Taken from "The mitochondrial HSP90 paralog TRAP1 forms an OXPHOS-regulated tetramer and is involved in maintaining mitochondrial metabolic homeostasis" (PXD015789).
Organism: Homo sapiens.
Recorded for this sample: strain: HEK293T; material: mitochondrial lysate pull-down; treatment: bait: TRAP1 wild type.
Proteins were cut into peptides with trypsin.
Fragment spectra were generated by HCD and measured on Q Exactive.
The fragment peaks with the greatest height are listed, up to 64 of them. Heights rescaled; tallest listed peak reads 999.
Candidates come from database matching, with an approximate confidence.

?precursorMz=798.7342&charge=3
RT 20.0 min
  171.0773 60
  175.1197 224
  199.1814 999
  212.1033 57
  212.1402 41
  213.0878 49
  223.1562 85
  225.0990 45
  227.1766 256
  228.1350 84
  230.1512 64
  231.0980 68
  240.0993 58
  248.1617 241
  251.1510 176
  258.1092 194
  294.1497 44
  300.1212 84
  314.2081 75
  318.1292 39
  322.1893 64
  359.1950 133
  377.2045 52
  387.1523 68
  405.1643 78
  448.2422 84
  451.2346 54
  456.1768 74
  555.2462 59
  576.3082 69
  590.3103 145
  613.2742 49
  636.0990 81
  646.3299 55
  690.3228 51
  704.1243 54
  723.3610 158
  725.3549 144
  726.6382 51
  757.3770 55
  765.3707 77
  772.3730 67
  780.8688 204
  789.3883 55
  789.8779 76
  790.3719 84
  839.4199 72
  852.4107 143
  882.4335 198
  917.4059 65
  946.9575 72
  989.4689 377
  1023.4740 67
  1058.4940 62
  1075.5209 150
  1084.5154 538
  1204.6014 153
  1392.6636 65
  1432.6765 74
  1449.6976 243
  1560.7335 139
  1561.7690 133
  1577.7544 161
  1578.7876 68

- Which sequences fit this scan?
  IISSTESVQGSTSKHEFQAETK
Est. probability: 0.99

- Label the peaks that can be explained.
  199.1814 -> a2, 213.0878 -> internal TE-H2O, 227.1766 -> b2, 228.1350 -> internal VQ, 230.1512 -> y2-H2O, 231.0980 -> internal TE, 248.1617 -> y2, 300.1212 -> internal STE-H2O, 314.2081 -> b3, 318.1292 -> internal STE, 359.1950 -> y3-H2O, 377.2045 -> y3, 405.1643 -> internal SSTE, 448.2422 -> y4, 576.3082 -> y5, 723.3610 -> y6, 725.3549 -> y13 2+, 780.8688 -> y14-NH3 2+, 789.3883 -> y14 2+, 852.4107 -> y7, 882.4335 -> y16 2+, 946.9575 -> y17 2+, 989.4689 -> y8, 1075.5209 -> y20-H2O 2+, 1084.5154 -> y20 2+, 1204.6014 -> y10, 1392.6636 -> y12, 1432.6765 -> y13-NH3, 1449.6976 -> y13, 1560.7335 -> y14-NH3, 1577.7544 -> y14

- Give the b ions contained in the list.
  b2 and b3.

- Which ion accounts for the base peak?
  The ion observed at m/z 199.1814 is a2. It represents the first 2 residues (II), charge 1+, minus CO.

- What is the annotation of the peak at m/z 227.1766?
  At m/z 227.1766 the ion is b2, which denotes the first 2 residues (II), charge 1+.